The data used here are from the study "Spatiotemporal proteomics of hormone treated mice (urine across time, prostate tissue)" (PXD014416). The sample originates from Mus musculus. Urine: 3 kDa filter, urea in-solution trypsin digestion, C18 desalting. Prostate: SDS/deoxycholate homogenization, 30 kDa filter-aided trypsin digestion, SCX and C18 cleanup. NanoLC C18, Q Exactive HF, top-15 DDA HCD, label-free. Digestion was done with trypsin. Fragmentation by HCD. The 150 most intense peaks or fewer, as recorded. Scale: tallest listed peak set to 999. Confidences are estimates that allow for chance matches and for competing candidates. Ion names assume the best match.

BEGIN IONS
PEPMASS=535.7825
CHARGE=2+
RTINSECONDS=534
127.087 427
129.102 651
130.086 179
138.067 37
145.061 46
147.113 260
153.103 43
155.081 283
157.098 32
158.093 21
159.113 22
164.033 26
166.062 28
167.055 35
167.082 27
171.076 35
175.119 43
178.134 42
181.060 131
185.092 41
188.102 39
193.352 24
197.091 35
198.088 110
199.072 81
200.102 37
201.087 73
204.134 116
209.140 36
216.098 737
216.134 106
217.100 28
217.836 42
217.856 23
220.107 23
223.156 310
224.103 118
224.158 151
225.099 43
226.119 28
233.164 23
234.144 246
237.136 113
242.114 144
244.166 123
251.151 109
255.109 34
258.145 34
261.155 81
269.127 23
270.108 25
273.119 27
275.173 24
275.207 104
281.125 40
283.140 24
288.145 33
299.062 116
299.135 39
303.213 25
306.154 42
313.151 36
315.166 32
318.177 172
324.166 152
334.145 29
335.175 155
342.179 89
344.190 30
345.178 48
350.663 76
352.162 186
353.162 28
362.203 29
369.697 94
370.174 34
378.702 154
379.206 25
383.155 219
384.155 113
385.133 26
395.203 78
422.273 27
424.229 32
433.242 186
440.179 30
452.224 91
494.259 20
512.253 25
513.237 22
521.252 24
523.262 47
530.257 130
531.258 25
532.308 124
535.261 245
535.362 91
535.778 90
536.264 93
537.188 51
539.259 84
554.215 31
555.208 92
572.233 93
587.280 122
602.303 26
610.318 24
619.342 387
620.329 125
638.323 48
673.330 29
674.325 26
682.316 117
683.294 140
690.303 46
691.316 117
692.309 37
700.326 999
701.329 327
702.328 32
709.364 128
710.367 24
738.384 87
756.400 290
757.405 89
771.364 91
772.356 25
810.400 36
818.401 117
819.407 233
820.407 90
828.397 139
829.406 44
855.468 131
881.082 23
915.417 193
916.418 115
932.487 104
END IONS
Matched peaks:
129.102 y1-H2O
130.086 y1-NH3
147.113 y1
188.102 a2
198.088 b2-H2O
199.072 b2-NH3
216.098 b2
216.134 y2-H2O
217.100 b2 13C
234.144 y2
258.145 y5-NH3^2+
306.154 internal-VHS-H2O
315.166 b3
324.166 internal-VHS
344.190 y3-H2O
345.178 y3-NH3
362.203 y3
369.697 y7-H2O^2+
378.702 y7^2+
379.206 y7^2+ 13C
395.203 internal-HSVA
424.229 a4
433.242 y4
452.224 b4
521.252 b5-H2O
532.308 y5
539.259 b5
619.342 y6
638.323 b6
709.364 b7
710.367 b7 13C
738.384 y7-H2O
756.400 y7
757.405 y7 13C
819.407 b8-H2O
820.407 b8-H2O 13C
855.468 y8
Best hit: SQVHSVAQSK
Posterior probability: 99%
PTMs: none; Source protein: Collagen alpha-5(VI) chain (Col6a5, A6H584); Precursor neutral mass: 1069.550 Da